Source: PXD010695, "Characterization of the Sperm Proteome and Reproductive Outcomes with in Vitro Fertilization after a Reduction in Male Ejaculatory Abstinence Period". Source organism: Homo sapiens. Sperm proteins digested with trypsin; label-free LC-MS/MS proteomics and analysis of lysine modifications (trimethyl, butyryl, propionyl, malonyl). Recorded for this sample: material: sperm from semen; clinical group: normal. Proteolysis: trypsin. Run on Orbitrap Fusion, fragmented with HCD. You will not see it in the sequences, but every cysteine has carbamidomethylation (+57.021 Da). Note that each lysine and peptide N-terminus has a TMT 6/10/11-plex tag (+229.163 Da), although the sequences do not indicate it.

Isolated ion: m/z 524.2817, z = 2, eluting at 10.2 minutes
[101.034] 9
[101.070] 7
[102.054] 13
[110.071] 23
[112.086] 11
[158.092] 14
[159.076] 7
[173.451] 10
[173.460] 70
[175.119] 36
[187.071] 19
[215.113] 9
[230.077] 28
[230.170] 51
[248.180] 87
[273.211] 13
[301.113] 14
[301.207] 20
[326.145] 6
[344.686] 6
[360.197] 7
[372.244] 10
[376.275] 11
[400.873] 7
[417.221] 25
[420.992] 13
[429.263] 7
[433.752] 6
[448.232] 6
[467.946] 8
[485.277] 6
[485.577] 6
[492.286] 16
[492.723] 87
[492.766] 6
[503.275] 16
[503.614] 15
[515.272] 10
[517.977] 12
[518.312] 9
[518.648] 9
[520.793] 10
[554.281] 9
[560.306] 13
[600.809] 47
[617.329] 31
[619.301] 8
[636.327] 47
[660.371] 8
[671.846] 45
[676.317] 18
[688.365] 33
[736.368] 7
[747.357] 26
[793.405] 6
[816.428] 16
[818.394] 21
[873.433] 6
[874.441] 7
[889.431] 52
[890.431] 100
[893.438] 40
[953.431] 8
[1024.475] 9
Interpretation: AAGMGAQGR
Confidence in the match: near certain, 99%
Modified residues: only the fixed ones
Calculated mass: 1046.5494 Da
Precursor mass error: -0.5 ppm
Matched intensity: 27%
Protein match: Inositol 1,4,5-trisphosphate-gated calcium channel ITPR3 (ITPR3, Q14573)
Location: 332-340
Neutral mass: 1046.549 Da
Peak assignments: 175.12 is y1; 360.20 is y3; 619.30 is y6; 676.32 is y7; 747.36 is y8; 301.21 is b1; 372.24 is b2; 429.26 is b3; 560.31 is b4; 617.33 is b5; 688.37 is b6; 816.43 is b7; 873.43 is b8; 158.09 is y1-NH3; 215.11 is y2-NH3; 273.21 is a1; 660.37 is a6; 515.27 is parent-H2O(2+); 101.07 is imm. Q; 112.09 is imm. R-NH3; 230.17 is cleaved tag; 874.44 is b8 13C